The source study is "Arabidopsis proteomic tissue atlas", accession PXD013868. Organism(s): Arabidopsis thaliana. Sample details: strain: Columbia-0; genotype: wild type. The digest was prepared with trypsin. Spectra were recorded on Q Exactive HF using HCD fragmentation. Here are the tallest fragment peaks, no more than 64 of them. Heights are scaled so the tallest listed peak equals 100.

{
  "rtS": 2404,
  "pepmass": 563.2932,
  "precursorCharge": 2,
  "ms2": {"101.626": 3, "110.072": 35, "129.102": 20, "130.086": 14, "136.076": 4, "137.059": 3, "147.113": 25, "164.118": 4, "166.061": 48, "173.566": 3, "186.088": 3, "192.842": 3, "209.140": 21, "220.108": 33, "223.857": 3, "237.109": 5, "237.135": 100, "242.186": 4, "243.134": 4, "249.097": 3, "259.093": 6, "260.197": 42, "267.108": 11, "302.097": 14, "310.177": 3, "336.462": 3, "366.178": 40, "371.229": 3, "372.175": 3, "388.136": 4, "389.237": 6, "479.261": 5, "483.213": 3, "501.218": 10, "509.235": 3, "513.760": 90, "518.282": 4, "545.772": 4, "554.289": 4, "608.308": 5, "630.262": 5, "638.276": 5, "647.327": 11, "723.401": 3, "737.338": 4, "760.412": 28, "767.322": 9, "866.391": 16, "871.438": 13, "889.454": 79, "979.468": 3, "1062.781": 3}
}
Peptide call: VHEIEEELK [0.99]
Elemental formula: C49H80N12O18 | Monoisotopic mass: 1124.5714 Da | Bond coverage: 8 of 8 | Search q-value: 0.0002 | Observed mass: 1124.572 Da | Order not fixed by the main ion series: none
Identified fragments: 110.072 immonium H, 129.102 y1-H2O, 130.086 y1-NH3, 147.113 y1, 209.140 a2, 237.135 b2, 242.186 y2-H2O, 243.134 internal EI, 249.097 internal HE-H2O, 259.093 internal EE, 260.197 y2, 267.108 internal HE, 366.178 b3, 371.229 y3-H2O, 372.175 internal EIE, 388.136 internal EEE, 389.237 y3, 479.261 b4, 501.218 internal EIEE, 509.235 internal HEIE, 513.760 y8++, 518.282 y4, 554.289 precursor-H2O++, 608.308 b5, 647.327 y5, 737.338 b6, 760.412 y6, 866.391 b7, 871.438 y7-H2O, 889.454 y7, 979.468 b8